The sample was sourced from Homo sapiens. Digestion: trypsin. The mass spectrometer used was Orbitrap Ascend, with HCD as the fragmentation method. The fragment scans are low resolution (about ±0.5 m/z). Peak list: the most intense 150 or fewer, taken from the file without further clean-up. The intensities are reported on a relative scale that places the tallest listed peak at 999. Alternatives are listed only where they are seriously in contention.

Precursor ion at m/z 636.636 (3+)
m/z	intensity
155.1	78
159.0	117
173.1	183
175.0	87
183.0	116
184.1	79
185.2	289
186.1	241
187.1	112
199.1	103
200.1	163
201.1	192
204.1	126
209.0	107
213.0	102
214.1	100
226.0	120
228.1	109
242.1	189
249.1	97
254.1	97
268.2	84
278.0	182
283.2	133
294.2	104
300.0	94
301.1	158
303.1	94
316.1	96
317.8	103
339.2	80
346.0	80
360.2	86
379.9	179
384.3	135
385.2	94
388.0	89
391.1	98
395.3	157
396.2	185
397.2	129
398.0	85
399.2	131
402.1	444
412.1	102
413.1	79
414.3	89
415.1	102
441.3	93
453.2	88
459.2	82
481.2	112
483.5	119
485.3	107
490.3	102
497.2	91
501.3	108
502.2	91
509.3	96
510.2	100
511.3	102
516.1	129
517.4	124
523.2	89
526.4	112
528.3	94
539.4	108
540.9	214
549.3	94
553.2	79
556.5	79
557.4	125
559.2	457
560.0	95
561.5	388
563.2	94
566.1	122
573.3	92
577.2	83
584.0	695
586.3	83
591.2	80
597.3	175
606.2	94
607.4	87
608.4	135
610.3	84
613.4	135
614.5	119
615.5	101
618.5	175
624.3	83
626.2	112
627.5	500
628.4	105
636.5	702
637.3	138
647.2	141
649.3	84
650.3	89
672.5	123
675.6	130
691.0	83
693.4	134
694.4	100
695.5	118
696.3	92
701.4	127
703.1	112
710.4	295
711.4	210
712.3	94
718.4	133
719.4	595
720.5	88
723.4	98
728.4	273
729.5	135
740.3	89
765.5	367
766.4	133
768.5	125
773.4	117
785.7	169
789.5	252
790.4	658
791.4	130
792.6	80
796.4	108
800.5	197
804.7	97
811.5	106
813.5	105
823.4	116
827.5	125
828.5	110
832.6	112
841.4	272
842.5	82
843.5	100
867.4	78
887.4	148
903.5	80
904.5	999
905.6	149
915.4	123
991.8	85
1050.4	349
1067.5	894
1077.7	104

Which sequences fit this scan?
LSLDGQNIYNAC[Carbamidomethyl]C[Carbamidomethyl]TLR[Label:13C(6)15N(4)]
Match confidence: 0.99

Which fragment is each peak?
  173.1 a2
  185.2 y1
  201.1 b2
  399.2 y3
  559.2 y4
  597.3 b6-NH3
  675.6 b12^2+
  701.4 y5-H2O
  719.4 y5
  720.5 y5 iso1
  728.4 b7
  729.5 b7 iso1
  790.4 y6
  791.4 y6 iso1
  841.4 b8
  842.5 b8 iso1
  904.5 y7
  905.6 y7 iso1
  1067.5 y8

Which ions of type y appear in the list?
y1, y3, y4, y5, y6, y7 and y8.